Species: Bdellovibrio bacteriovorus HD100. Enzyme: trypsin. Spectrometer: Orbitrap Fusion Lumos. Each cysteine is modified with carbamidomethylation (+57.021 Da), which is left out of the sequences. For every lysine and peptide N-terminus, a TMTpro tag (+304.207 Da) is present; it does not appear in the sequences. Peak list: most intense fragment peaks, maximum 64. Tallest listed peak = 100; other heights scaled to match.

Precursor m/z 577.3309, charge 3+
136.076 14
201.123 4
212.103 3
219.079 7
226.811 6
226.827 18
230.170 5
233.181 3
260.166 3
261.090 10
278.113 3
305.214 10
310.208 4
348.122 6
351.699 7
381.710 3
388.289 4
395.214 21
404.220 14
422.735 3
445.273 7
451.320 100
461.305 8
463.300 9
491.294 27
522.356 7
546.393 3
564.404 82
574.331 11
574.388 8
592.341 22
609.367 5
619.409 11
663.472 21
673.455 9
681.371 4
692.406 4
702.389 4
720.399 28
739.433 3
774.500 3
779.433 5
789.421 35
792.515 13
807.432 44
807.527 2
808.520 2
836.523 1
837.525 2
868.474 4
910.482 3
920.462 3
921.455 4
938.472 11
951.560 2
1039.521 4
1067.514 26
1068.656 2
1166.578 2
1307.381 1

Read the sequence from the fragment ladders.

The precursor's neutral mass is 1728.971 Da, given m/z 577.3309 and charge 3+.

Starting from water plus a proton (19.018), the y series reads from the C-terminus:
y1 451.320: +432.302 = K(+304.21)
y2 564.404: +113.084 = L/I
y3 663.472: +99.068 = V
y4 792.515: +129.043 = E
From the final y ion to the full peptide (MH+): 937.46 = an open gap

We read the b series from the N-terminus, starting from a proton (1.007):
b1 491.294: +490.287 = W with the terminal +304.21
b2 592.341: +101.047 = T
b3 720.399: +128.058 = Q
b4 807.432: +87.033 = S
b5 938.472: +131.040 = M
b6 1067.514: +129.042 = E
b7 1166.578: +99.064 = V
Remaining mass between the last b ion and MH+ - H2O: 545.39 = a gap that fits K(+304.21) + L/I (order open)

The matched peptide reads WTQSMEVLK and has a calculated mass of 1728.973 Da. The ladders do not distinguish L from I.

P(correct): 0.99
Peak labels: 451.320 y1, 564.404 y2, 663.472 y3, 792.515 y4, 491.294 b1, 592.341 b2, 720.399 b3, 807.432 b4, 938.472 b5, 1067.514 b6, 1166.578 b7, 546.393 y2-H2O, 774.500 y4-H2O, 574.331 b2-H2O, 702.389 b3-H2O, 789.421 b4-H2O, 920.462 b5-H2O, 463.300 a1, 692.406 a3, 779.433 a4, 910.482 a5, 1039.521 a6, 219.079 internal SM, 261.090 internal ME, 348.122 internal SME, 305.214 whole tag
Probable co-eluting peptide: VGIVYNYANASDLPAK, charge 4, m/z 576.58; its peaks: 461.305 b2, 522.356 y2, 574.388 b3, 619.409 y3, 673.455 b4, 836.523 b5